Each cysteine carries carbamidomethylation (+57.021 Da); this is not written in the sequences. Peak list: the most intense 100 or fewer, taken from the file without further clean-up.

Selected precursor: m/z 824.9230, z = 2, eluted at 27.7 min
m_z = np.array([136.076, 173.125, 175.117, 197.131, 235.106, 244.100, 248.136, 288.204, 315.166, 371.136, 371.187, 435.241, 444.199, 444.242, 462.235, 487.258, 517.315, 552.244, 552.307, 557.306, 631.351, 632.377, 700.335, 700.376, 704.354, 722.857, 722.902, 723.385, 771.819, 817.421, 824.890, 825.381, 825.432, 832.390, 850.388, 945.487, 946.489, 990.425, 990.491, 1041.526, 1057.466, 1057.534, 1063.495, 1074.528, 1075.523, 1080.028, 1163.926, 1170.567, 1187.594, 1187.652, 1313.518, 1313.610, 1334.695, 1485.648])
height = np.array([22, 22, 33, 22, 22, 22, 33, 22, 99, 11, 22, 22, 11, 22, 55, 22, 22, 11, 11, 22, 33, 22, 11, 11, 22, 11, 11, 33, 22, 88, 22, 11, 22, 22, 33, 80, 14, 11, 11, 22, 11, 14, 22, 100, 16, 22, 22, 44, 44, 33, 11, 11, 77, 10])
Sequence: SVQFIEQWNTQLR
Assignment confidence: very strong
Chemical formula: C74H113N21O22
Monoisotopic mass: 1647.8369 Da
Error: -3.3 ppm
Bonds covered: 9 of 12
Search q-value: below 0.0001
Stretches of unproven order: S1-Q3, T10-Q11
Interpreted peaks: 175.12 [y(1)], 288.20 [y(2)], 315.17 [b(3)], 462.24 [b(4)], 517.32 [y(4)], 557.31 [b(5)-H2O], 631.35 [y(5)], 704.35 [b(6)], 722.86 [y(11)-H2O++], 817.42 [y(6)], 945.49 [y(7)], 946.49 [y(7) isotope], 1074.53 [y(8)], 1075.52 [y(8) isotope], 1170.57 [y(9)-NH3], 1187.59 [y(9)], 1334.70 [y(10)]

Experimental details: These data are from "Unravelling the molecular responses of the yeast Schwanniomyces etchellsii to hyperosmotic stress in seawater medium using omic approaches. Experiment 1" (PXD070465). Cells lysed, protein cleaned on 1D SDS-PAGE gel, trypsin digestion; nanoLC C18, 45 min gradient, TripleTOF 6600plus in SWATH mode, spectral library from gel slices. Sample conditions: organism: Schwanniomyces etchellsii; strain: CECT 11406; material: yeast cells. Enzyme used for proteolysis: trypsin. The peptides were measured on TripleTOF 6600+.